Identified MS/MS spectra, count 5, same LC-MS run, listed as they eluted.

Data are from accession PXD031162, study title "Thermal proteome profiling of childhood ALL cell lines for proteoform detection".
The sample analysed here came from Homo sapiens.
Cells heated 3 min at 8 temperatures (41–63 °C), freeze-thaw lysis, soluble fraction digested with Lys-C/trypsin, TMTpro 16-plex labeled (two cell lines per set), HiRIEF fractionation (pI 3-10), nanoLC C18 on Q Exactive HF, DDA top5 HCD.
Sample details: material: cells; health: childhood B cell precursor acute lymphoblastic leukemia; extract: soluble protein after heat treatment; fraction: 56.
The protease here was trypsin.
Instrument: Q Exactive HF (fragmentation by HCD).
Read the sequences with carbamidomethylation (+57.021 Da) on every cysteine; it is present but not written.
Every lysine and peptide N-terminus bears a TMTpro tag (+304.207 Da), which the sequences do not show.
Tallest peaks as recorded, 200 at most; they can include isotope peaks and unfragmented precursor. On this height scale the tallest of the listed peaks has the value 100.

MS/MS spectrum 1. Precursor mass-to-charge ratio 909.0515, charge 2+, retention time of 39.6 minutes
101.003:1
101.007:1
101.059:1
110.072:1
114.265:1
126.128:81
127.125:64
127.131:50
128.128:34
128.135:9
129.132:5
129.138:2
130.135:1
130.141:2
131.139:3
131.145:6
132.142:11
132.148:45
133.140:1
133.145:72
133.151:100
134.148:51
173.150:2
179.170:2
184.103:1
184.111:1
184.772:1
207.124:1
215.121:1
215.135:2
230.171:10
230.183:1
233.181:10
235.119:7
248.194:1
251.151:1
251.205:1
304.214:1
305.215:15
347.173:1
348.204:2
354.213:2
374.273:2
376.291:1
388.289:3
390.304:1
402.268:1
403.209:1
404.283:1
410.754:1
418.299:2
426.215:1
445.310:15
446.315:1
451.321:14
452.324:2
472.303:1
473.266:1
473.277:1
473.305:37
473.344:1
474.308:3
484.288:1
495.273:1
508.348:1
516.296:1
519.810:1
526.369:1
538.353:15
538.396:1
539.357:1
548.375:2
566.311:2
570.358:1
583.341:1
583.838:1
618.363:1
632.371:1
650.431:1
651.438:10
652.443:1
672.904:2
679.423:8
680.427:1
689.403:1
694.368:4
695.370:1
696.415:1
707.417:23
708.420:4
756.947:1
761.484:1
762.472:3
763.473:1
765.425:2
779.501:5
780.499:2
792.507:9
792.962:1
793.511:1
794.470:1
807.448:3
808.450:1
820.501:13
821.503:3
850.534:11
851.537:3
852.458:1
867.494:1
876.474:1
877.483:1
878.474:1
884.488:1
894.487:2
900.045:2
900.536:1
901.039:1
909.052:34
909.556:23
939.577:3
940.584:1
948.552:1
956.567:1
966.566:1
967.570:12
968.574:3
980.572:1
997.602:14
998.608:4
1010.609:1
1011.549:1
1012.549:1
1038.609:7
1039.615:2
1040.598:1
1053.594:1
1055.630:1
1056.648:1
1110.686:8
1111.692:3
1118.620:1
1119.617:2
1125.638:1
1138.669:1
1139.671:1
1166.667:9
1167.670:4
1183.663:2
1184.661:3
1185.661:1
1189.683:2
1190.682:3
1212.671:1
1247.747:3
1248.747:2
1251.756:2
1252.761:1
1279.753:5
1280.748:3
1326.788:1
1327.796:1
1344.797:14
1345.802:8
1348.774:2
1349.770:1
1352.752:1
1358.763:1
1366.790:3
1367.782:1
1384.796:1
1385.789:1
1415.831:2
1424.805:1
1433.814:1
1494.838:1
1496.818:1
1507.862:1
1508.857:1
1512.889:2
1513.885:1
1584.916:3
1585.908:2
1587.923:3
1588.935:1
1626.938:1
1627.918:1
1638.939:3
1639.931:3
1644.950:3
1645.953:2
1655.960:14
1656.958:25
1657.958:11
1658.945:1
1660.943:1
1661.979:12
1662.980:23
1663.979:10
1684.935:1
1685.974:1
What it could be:
1) PAPHLFAQLSK	99%
Interpreted peaks: 110.072 = Imm-H; 126.128 = reporter ion; 127.125 = reporter ion; 127.131 = reporter ion; 128.128 = reporter ion; 128.135 = reporter ion; 129.132 = reporter ion; 129.138 = reporter ion; 130.135 = reporter ion; 130.141 = reporter ion; 131.139 = reporter ion; 131.145 = reporter ion; 132.142 = reporter ion; 132.148 = reporter ion; 133.140 = reporter ion; 133.145 = reporter ion; 133.151 = reporter ion; 134.148 = reporter ion; 207.124 = int PH-CO; 235.119 = int PH; 251.151 = int HL; 305.215 = whole tag; 347.173 = int FAQ; 348.204 = int PHL; 374.273 = a1; 402.268 = b1; 410.754 = b5^2; 445.310 = a2; 446.315 = a2+i; 451.321 = y1; 452.324 = y1+i; 473.305 = b2; 474.308 = b2+i; 484.288 = b6^2; 495.273 = int PHLF; 519.810 = b7^2; 538.353 = y2; 539.357 = y2+i; 566.311 = int PHLFA; 570.358 = b3; 583.838 = b8^2; 651.438 = y3; 652.443 = y3+i; 672.904 = y9^2; 679.423 = a4; 680.427 = a4+i; 689.403 = b4-H2O; 694.368 = int PHLFAQ; 695.370 = int PHLFAQ+i; 707.417 = b4; 708.420 = b4+i; 761.484 = y4-H2O; 762.472 = y4-NH3; 763.473 = y4-NH3+i; 779.501 = y4; 780.499 = y4+i; 792.507 = a5; 793.511 = a5+i; 820.501 = b5; 821.503 = b5+i; 850.534 = y5; 851.537 = y5+i; 900.045 = precursor-H2O^2; 909.052 = precursor^2; 909.556 = precursor^2+i; 939.577 = a6; 940.584 = a6+i; 967.570 = b6; 968.574 = b6+i; 980.572 = y6-NH3; 997.602 = y6; 998.608 = y6+i; 1010.609 = a7; 1038.609 = b7; 1039.615 = b7+i; 1110.686 = y7; 1111.692 = y7+i; 1138.669 = a8; 1139.671 = a8+i; 1166.667 = b8; 1167.670 = b8+i; 1247.747 = y8; 1248.747 = y8+i; 1251.756 = a9; 1252.761 = a9+i; 1279.753 = b9; 1280.748 = b9+i; 1326.788 = y9-H2O; 1327.796 = y9-H2O+i; 1344.797 = y9; 1345.802 = y9+i; 1348.774 = b10-H2O; 1349.770 = b10-H2O+i; 1366.790 = b10; 1415.831 = y10

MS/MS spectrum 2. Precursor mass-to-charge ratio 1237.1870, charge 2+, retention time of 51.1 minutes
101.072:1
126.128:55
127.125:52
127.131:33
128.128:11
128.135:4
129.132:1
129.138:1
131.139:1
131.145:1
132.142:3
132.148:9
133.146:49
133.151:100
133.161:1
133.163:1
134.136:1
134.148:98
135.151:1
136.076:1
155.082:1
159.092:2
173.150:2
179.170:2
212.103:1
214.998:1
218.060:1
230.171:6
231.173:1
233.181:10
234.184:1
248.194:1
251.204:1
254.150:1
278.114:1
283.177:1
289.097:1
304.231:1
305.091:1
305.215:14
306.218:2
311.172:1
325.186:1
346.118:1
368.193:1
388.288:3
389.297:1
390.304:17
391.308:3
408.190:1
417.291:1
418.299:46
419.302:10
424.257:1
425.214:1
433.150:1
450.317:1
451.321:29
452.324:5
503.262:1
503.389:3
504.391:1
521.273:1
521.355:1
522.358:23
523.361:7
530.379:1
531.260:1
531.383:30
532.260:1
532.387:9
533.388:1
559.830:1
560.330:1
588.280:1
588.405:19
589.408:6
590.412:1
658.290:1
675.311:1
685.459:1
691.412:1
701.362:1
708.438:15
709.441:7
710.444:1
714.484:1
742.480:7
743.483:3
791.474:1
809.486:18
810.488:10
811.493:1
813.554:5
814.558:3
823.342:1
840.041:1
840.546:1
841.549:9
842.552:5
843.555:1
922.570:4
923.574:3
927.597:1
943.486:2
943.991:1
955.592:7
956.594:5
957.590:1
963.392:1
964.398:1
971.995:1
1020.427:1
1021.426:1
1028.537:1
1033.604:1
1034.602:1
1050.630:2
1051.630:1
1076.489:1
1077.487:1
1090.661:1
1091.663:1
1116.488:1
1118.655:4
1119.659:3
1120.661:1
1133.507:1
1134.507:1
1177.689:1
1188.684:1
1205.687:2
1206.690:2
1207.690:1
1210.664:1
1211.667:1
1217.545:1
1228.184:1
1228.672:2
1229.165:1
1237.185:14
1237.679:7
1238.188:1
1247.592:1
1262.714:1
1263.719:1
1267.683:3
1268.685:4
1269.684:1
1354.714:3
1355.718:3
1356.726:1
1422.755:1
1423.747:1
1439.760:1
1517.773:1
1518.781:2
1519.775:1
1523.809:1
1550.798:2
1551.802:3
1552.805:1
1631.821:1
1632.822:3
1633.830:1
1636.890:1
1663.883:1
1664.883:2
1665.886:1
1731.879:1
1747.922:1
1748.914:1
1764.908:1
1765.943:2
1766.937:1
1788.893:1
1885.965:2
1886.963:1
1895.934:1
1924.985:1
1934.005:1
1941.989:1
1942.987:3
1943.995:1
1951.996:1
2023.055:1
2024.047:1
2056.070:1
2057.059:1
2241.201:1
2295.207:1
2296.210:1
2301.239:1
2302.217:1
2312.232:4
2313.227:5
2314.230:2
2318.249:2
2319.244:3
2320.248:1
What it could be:
1) LLGPGVNYSGCQITWAK at M+1	98%
Interpreted peaks: 101.072 = Imm-Q; 126.128 = reporter ion; 127.125 = reporter ion; 127.131 = reporter ion; 128.128 = reporter ion; 128.135 = reporter ion; 129.132 = reporter ion; 129.138 = reporter ion; 131.139 = reporter ion; 131.145 = reporter ion; 132.142 = reporter ion; 132.148 = reporter ion; 133.146 = reporter ion; 133.151 = reporter ion; 134.148 = reporter ion; 135.151 = reporter ion; 136.076 = Imm-Y; 155.082 = int GP; 159.092 = Imm-W; 212.103 = int GPG; 218.060 = int GC; 254.150 = int PGV; 278.114 = int NY; 289.097 = int CQ; 305.091 = int SGC; 305.215 = whole tag; 306.218 = whole tag+i; 311.172 = int GPGV; 325.186 = int LGPG; 346.118 = int GCQ; 368.193 = int PGVN; 390.304 = a1; 391.308 = a1+i; 418.299 = b1; 419.302 = b1+i; 433.150 = int SGCQ; 451.321 = y1; 452.324 = y1+i; 503.389 = a2; 504.391 = a2+i; 522.358 = y2; 523.361 = y2+i; 531.260 = int PGVNY; 531.383 = b2; 532.260 = int PGVNY+i; 532.387 = b2+i; 533.388 = b2+2i; 588.405 = b3; 589.408 = b3+i; 590.412 = b3+2i; 685.459 = b4; 691.412 = y3-NH3; 708.438 = y3; 709.441 = y3+i; 710.444 = y3+2i; 714.484 = a5; 742.480 = b5; 743.483 = b5+i; 791.474 = y4-H2O; 809.486 = y4; 810.488 = y4+i; 811.493 = y4+2i; 813.554 = a6; 814.558 = a6+i; 841.549 = b6; 842.552 = b6+i; 843.555 = b6+2i; 922.570 = y5; 923.574 = y5+i; 927.597 = a7; 955.592 = b7; 956.594 = b7+i; 957.590 = b7+2i; 1033.604 = y6-NH3; 1034.602 = y6-NH3+i; 1050.630 = y6; 1051.630 = y6+i; 1090.661 = a8; 1091.663 = a8+i; 1118.655 = b8; 1119.659 = b8+i; 1120.661 = b8+2i; 1177.689 = a9; 1205.687 = b9; 1206.690 = b9+i; 1207.690 = b9+2i; 1210.664 = y7; 1211.667 = y7+i; 1262.714 = b10; 1263.719 = b10+i; 1267.683 = y8; 1268.685 = y8+i; 1269.684 = y8+2i; 1354.714 = y9; 1355.718 = y9+i; 1356.726 = y9+2i; 1517.773 = y10; 1518.781 = y10+i; 1519.775 = y10+2i; 1550.798 = b12; 1551.802 = b12+i; 1552.805 = b12+2i; 1631.821 = y11; 1632.822 = y11+i; 1633.830 = y11+2i; 1663.883 = b13; 1664.883 = b13+i; 1665.886 = b13+2i; 1941.989 = y15; 1942.987 = y15+i; 1943.995 = y15+2i

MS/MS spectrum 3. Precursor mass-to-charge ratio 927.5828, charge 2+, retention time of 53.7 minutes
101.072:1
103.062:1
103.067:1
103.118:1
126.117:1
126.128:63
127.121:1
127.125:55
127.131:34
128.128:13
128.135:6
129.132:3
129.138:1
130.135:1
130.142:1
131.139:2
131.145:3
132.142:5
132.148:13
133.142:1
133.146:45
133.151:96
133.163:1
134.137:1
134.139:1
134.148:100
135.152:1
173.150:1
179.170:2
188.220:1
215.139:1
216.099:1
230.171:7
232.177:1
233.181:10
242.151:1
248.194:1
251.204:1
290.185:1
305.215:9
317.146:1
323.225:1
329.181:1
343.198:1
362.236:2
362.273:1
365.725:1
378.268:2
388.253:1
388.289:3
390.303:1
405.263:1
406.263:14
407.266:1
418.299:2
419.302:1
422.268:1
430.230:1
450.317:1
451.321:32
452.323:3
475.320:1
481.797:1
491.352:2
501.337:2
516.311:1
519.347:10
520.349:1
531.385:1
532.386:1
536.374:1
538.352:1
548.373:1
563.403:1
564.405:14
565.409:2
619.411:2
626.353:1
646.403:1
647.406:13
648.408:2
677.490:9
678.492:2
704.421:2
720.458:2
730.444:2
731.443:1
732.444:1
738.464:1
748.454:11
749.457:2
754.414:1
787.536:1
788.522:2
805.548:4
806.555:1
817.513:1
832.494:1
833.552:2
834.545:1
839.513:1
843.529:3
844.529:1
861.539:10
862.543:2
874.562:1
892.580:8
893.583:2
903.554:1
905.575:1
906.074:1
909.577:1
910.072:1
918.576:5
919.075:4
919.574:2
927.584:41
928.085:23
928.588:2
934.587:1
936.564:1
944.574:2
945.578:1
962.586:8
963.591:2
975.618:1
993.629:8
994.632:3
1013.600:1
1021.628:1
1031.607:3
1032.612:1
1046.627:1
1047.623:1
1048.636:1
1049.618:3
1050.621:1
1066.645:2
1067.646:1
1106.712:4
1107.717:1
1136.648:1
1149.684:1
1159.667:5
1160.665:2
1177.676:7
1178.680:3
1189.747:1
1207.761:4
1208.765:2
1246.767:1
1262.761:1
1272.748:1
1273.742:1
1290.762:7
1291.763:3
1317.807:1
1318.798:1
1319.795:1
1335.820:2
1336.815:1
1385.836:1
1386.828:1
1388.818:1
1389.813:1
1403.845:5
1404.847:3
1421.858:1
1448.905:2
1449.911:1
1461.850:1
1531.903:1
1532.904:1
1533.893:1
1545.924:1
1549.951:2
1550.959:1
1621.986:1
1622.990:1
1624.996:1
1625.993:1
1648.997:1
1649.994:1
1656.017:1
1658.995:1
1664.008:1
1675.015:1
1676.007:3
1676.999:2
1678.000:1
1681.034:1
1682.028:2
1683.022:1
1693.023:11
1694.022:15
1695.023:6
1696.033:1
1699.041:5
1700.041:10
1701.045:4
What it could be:
1) TLQTLTSQLLK	99%
Interpreted peaks: 101.072 = Imm-Q; 126.117 = reporter ion; 126.128 = reporter ion; 127.121 = reporter ion; 127.125 = reporter ion; 127.131 = reporter ion; 128.128 = reporter ion; 128.135 = reporter ion; 129.132 = reporter ion; 129.138 = reporter ion; 130.135 = reporter ion; 130.142 = reporter ion; 131.139 = reporter ion; 131.145 = reporter ion; 132.142 = reporter ion; 132.148 = reporter ion; 133.142 = reporter ion; 133.146 = reporter ion; 133.151 = reporter ion; 134.139 = reporter ion; 134.148 = reporter ion; 135.152 = reporter ion; 215.139 = int TL; 216.099 = int SQ; 242.151 = int LQ; 305.215 = whole tag; 317.146 = int TSQ; 329.181 = int SQL; 343.198 = int LQT; 378.268 = a1; 406.263 = b1; 407.266 = b1+i; 430.230 = int LTSQ; 451.321 = y1; 452.323 = y1+i; 491.352 = a2; 501.337 = b2-H2O; 519.347 = b2; 520.349 = b2+i; 564.405 = y2; 565.409 = y2+i; 619.411 = a3; 647.406 = b3; 648.408 = b3+i; 677.490 = y3; 678.492 = y3+i; 720.458 = a4; 730.444 = b4-H2O; 731.443 = b4-H2O+i; 732.444 = b4-H2O+2i; 748.454 = b4; 749.457 = b4+i; 787.536 = y4-H2O; 788.522 = y4-NH3; 805.548 = y4; 806.555 = y4+i; 843.529 = b5-H2O; 844.529 = b5-H2O+i; 861.539 = b5; 862.543 = b5+i; 874.562 = y5-H2O; 892.580 = y5; 893.583 = y5+i; 918.576 = precursor-H2O^2; 919.075 = precursor-H2O^2+i; 919.574 = precursor-H2O^2+2i; 927.584 = precursor^2; 928.085 = precursor^2+i; 928.588 = precursor^2+2i; 934.587 = a6; 944.574 = b6-H2O; 945.578 = b6-H2O+i; 962.586 = b6; 963.591 = b6+i; 975.618 = y6-H2O; 993.629 = y6; 994.632 = y6+i; 1021.628 = a7; 1031.607 = b7-H2O; 1032.612 = b7-H2O+i; 1049.618 = b7; 1050.621 = b7+i; 1106.712 = y7; 1107.717 = y7+i; 1149.684 = a8; 1159.667 = b8-H2O; 1160.665 = b8-H2O+i; 1177.676 = b8; 1178.680 = b8+i; 1189.747 = y8-H2O; 1207.761 = y8; 1208.765 = y8+i; 1262.761 = a9; 1272.748 = b9-H2O; 1273.742 = b9-NH3; 1290.762 = b9; 1291.763 = b9+i; 1317.807 = y9-H2O; 1318.798 = y9-NH3; 1319.795 = y9-NH3+i; 1335.820 = y9; 1336.815 = y9+i; 1385.836 = b10-H2O; 1386.828 = b10-NH3; 1403.845 = b10; 1404.847 = b10+i; 1448.905 = y10; 1449.911 = y10+i

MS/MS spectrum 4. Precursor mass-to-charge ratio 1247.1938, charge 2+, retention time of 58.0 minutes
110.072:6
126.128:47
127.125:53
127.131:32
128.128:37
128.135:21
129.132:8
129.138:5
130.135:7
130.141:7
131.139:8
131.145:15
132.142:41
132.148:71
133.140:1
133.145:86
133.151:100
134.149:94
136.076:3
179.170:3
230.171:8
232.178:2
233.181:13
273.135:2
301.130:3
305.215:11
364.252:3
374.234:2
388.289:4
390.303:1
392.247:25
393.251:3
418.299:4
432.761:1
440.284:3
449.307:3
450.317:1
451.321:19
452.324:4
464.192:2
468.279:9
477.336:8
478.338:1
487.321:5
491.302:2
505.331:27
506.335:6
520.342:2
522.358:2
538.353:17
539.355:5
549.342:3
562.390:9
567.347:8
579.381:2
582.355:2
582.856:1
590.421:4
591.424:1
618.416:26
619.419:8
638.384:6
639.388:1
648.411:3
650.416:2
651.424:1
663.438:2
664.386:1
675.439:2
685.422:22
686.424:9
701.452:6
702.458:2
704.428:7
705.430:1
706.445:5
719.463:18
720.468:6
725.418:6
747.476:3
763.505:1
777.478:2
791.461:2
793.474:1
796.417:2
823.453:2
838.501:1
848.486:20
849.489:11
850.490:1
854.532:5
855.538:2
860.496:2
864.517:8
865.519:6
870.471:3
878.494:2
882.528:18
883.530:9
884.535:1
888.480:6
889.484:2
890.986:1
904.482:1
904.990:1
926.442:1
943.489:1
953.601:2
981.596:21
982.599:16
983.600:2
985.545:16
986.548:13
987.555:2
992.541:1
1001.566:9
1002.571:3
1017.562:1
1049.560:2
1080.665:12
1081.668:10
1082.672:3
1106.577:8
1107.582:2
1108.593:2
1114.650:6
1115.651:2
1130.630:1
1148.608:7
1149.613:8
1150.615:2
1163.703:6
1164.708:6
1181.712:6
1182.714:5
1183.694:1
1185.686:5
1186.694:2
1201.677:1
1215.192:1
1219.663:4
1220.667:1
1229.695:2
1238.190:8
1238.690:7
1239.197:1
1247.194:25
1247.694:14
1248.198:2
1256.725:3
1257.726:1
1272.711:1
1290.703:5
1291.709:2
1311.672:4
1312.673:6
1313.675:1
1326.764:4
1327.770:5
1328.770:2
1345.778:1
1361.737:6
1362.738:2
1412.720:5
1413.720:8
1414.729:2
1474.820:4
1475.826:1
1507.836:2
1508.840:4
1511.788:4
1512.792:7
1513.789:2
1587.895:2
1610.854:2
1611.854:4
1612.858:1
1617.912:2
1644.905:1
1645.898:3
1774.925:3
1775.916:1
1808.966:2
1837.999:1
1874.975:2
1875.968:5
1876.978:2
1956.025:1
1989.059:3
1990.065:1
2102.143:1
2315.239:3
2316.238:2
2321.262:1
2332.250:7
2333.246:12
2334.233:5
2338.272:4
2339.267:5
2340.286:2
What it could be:
1) SIITYVVTYYHYFSK at M+1	99%
Interpreted peaks: 110.072 = Imm-H; 126.128 = reporter ion; 127.125 = reporter ion; 127.131 = reporter ion; 128.128 = reporter ion; 128.135 = reporter ion; 129.132 = reporter ion; 129.138 = reporter ion; 130.135 = reporter ion; 130.141 = reporter ion; 131.139 = reporter ion; 131.145 = reporter ion; 132.142 = reporter ion; 132.148 = reporter ion; 133.140 = reporter ion; 133.145 = reporter ion; 133.151 = reporter ion; 134.149 = reporter ion; 136.076 = Imm-Y; 273.135 = int YH-CO; 301.130 = int YH; 305.215 = whole tag; 364.252 = a1; 392.247 = b1; 393.251 = b1+i; 451.321 = y1; 452.324 = y1+i; 464.192 = int YYH; 477.336 = a2; 478.338 = a2+i; 487.321 = b2-H2O; 505.331 = b2; 506.335 = b2+i; 520.342 = y2-H2O; 538.353 = y2; 539.355 = y2+i; 590.421 = a3; 591.424 = a3+i; 618.416 = b3; 619.419 = b3+i; 685.422 = y3; 686.424 = y3+i; 701.452 = b4-H2O; 702.458 = b4-H2O+i; 719.463 = b4; 720.468 = b4+i; 848.486 = y4; 849.489 = y4+i; 850.490 = y4+2i; 854.532 = a5; 855.538 = a5+i; 864.517 = b5-H2O; 865.519 = b5-H2O+i; 882.528 = b5; 883.530 = b5+i; 884.535 = b5+2i; 904.482 = b12^2; 904.990 = b12^2+i; 953.601 = a6; 981.596 = b6; 982.599 = b6+i; 983.600 = b6+2i; 985.545 = y5; 986.548 = y5+i; 987.555 = y5+2i; 1080.665 = b7; 1081.668 = b7+i; 1082.672 = b7+2i; 1148.608 = y6; 1149.613 = y6+i; 1150.615 = y6+2i; 1163.703 = b8-H2O; 1164.708 = b8-H2O+i; 1181.712 = b8; 1182.714 = b8+i; 1311.672 = y7; 1312.673 = y7+i; 1313.675 = y7+2i; 1326.764 = b9-H2O; 1327.770 = b9-H2O+i; 1328.770 = b9-H2O+2i; 1412.720 = y8; 1413.720 = y8+i; 1414.729 = y8+2i; 1507.836 = b10; 1508.840 = b10+i; 1511.788 = y9; 1512.792 = y9+i; 1513.789 = y9+2i; 1610.854 = y10; 1611.854 = y10+i; 1612.858 = y10+2i; 1644.905 = b11; 1645.898 = b11+i; 1874.975 = y12; 1875.968 = y12+i; 1876.978 = y12+2i

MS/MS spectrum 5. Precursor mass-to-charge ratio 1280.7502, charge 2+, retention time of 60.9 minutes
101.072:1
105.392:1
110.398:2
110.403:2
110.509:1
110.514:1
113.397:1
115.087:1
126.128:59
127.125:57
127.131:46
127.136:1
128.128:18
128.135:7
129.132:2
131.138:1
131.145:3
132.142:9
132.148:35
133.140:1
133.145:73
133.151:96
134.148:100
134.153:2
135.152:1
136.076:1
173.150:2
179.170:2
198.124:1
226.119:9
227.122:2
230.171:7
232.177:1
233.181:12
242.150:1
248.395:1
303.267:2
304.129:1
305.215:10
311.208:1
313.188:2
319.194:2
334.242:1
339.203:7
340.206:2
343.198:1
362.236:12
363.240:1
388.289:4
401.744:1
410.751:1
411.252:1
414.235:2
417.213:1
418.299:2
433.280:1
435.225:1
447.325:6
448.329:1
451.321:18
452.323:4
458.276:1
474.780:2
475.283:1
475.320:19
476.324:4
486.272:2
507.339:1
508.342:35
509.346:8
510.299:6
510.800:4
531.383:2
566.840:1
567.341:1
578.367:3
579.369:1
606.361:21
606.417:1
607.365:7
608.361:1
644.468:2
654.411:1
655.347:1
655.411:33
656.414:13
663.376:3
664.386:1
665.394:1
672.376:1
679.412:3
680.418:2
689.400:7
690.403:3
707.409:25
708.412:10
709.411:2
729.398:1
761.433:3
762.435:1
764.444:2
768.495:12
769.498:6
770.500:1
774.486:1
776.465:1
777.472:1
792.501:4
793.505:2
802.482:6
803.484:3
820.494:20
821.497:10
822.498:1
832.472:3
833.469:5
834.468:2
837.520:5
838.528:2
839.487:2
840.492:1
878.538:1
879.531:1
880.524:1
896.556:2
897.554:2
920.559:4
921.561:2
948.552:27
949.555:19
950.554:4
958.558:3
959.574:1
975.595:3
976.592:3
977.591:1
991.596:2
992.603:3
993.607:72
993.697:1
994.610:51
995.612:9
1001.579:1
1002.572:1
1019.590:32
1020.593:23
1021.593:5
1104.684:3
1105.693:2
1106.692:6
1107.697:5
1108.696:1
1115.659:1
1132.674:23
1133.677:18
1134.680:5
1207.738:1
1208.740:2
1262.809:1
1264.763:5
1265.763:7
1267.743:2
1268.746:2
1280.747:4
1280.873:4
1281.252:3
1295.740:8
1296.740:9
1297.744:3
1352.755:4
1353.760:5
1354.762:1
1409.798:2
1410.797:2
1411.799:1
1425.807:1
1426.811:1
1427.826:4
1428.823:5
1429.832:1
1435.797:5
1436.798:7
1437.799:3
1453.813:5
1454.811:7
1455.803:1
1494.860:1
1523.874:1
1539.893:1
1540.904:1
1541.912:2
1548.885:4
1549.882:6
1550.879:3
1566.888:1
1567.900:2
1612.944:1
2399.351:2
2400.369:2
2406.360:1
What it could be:
1) GLMTLQALYGTIPQIFGK at M+1	99%
Interpreted peaks: 101.072 = Imm-Q; 126.128 = reporter ion; 127.125 = reporter ion; 127.131 = reporter ion; 127.136 = reporter ion; 128.128 = reporter ion; 128.135 = reporter ion; 129.132 = reporter ion; 131.138 = reporter ion; 131.145 = reporter ion; 132.142 = reporter ion; 132.148 = reporter ion; 133.140 = reporter ion; 133.145 = reporter ion; 133.151 = reporter ion; 134.148 = reporter ion; 134.153 = reporter ion; 135.152 = reporter ion; 136.076 = Imm-Y; 198.124 = int PQ-CO; 226.119 = int PQ; 227.122 = int PQ+i; 242.150 = int LQ; 305.215 = whole tag; 313.188 = int LQA; 334.242 = a1; 339.203 = int IPQ; 340.206 = int IPQ+i; 343.198 = int TLQ; 362.236 = b1; 363.240 = b1+i; 414.235 = int TLQA; 435.225 = int LYGT; 447.325 = a2; 448.329 = a2+i; 451.321 = y1; 452.323 = y1+i; 475.320 = b2; 476.324 = b2+i; 486.272 = int PQIF; 508.342 = y2; 509.346 = y2+i; 578.367 = a3; 579.369 = a3+i; 606.361 = b3; 607.365 = b3+i; 655.411 = y3; 656.414 = y3+i; 679.412 = a4; 680.418 = a4+i; 689.400 = b4-H2O; 690.403 = b4-H2O+i; 707.409 = b4; 708.412 = b4+i; 709.411 = b4+2i; 768.495 = y4; 769.498 = y4+i; 770.500 = y4+2i; 792.501 = a5; 793.505 = a5+i; 802.482 = b5-H2O; 803.484 = b5-H2O+i; 820.494 = b5; 821.497 = b5+i; 822.498 = b5+2i; 879.531 = y5-NH3; 896.556 = y5; 897.554 = y5+i; 920.559 = a6; 921.561 = a6+i; 948.552 = b6; 949.555 = b6+i; 950.554 = b6+2i; 991.596 = a7; 992.603 = a7+i; 993.607 = y6; 994.610 = y6+i; 995.612 = y6+2i; 1001.579 = b7-H2O; 1019.590 = b7; 1020.593 = b7+i; 1021.593 = b7+2i; 1104.684 = a8; 1105.693 = a8+i; 1106.692 = y7; 1107.697 = y7+i; 1108.696 = y7+2i; 1132.674 = b8; 1133.677 = b8+i; 1134.680 = b8+2i; 1207.738 = y8; 1208.740 = y8+i; 1264.763 = y9; 1265.763 = y9+i; 1267.743 = a9; 1268.746 = a9+i; 1295.740 = b9; 1296.740 = b9+i; 1297.744 = b9+2i; 1352.755 = b10; 1353.760 = b10+i; 1354.762 = b10+2i; 1410.797 = y10-NH3; 1411.799 = y10-NH3+i; 1425.807 = a11; 1426.811 = a11+i; 1427.826 = y10; 1428.823 = y10+i; 1429.832 = y10+2i; 1435.797 = b11-H2O; 1436.798 = b11-H2O+i; 1437.799 = b11-H2O+2i; 1453.813 = b11; 1454.811 = b11+i; 1455.803 = b11+2i; 1523.874 = y11-NH3; 1540.904 = y11; 1541.912 = y11+i; 1548.885 = b12-H2O; 1549.882 = b12-H2O+i; 1550.879 = b12-H2O+2i; 1566.888 = b12; 1567.900 = b12+i